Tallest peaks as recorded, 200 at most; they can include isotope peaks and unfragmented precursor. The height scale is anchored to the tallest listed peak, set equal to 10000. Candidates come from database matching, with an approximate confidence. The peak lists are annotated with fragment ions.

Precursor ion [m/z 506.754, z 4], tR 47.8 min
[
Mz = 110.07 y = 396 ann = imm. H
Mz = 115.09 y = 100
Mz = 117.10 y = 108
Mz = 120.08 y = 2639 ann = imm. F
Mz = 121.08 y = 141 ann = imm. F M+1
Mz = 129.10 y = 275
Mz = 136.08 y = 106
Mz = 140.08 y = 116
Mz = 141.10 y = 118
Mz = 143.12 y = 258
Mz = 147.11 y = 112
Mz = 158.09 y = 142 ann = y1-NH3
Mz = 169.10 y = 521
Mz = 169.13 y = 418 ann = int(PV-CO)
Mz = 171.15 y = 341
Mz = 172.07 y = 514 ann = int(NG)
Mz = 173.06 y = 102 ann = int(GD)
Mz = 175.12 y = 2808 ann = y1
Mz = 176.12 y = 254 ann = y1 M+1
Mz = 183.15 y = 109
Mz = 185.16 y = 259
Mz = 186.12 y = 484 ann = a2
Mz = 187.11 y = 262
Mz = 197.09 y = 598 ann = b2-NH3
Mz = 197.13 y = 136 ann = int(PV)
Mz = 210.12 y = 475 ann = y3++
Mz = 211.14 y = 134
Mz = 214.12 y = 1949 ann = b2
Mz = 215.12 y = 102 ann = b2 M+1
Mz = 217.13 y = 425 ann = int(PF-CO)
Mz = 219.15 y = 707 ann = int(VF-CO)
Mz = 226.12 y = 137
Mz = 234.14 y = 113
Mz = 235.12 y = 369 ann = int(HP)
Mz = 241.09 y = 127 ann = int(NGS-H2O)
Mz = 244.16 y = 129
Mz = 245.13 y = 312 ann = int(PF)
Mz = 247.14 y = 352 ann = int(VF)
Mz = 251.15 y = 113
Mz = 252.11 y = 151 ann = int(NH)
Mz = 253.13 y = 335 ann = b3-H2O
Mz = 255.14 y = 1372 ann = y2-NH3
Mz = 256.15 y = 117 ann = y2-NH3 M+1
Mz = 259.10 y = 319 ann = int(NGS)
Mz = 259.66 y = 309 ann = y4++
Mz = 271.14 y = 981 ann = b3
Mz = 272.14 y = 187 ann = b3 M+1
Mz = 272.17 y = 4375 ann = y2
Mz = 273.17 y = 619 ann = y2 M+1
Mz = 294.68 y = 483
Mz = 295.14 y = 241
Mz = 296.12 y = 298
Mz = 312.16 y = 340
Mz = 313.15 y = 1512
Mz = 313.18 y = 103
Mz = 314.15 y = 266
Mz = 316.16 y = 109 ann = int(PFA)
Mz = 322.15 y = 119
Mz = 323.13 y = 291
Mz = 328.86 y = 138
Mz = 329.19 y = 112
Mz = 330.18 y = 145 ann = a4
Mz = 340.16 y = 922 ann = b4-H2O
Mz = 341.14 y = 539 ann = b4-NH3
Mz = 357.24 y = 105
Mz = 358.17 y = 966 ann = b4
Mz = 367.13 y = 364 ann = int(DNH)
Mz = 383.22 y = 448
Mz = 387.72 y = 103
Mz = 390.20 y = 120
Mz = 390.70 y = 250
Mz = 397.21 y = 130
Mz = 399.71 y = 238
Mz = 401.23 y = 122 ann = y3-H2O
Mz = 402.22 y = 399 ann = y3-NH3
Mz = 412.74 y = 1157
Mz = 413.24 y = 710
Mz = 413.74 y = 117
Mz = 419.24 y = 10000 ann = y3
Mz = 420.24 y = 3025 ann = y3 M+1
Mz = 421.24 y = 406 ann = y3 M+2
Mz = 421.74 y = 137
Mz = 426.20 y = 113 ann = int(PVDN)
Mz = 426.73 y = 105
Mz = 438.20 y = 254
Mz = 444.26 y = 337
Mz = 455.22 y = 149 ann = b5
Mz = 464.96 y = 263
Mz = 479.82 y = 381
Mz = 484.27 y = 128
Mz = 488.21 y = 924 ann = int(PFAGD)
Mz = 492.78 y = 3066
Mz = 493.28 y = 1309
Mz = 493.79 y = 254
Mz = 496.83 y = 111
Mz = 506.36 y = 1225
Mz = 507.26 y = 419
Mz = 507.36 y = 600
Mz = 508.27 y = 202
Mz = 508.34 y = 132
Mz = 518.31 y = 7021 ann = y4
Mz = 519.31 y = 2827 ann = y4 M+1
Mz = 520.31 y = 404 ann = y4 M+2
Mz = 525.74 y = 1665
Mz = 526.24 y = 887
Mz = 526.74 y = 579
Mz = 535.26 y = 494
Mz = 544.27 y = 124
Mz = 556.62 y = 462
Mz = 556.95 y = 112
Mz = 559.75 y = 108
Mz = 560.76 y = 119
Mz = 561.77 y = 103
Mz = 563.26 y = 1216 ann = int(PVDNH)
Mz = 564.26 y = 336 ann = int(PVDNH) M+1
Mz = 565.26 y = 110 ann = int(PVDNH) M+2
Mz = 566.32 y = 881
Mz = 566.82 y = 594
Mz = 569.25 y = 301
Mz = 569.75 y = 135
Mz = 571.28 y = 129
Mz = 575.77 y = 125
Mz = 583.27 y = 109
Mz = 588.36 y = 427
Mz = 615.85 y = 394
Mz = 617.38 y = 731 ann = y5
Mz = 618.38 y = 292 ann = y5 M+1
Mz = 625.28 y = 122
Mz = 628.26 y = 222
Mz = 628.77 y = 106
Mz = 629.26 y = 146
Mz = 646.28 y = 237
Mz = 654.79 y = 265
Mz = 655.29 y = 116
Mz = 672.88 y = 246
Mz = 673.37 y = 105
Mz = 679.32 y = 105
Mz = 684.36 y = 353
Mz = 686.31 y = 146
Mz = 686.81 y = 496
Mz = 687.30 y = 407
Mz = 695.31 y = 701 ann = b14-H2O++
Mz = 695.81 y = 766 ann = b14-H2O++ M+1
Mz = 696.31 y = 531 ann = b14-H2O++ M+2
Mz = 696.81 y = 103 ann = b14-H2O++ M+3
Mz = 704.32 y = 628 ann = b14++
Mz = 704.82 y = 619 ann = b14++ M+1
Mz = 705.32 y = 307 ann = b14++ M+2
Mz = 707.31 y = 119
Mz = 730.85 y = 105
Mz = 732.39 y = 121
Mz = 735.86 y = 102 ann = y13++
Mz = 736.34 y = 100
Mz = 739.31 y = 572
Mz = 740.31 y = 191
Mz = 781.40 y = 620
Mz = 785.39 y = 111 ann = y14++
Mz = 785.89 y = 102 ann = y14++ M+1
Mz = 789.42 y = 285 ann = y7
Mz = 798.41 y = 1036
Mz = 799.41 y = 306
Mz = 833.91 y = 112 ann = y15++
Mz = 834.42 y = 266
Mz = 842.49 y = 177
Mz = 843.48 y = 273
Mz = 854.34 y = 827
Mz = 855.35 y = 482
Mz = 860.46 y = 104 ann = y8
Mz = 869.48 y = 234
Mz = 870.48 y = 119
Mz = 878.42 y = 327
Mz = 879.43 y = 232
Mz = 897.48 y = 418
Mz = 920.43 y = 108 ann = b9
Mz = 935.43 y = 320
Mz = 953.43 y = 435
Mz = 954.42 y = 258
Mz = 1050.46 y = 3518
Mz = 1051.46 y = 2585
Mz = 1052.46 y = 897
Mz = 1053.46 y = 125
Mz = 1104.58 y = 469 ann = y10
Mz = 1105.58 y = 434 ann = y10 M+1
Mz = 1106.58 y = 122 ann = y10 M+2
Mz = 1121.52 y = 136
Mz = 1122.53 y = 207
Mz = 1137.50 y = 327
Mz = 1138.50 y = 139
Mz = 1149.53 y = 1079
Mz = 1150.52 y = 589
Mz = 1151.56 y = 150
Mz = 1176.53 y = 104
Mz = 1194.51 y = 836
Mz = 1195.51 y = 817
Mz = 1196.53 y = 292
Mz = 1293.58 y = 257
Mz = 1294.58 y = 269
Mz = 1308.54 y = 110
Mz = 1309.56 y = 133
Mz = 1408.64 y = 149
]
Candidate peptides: {"VNGSPVDNHPFAGDVVFPR": 0.99}
Share of listed intensity explained: 54%; Protein: Neural cell adhesion molecule L1-like protein (CHL1, O00533); Position in protein: 366-384; Measured neutral mass: 2022.987 Da

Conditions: organism=Homo sapiens. Enzymatic digestion was performed using trypsin. Precursors were fragmented using HCD.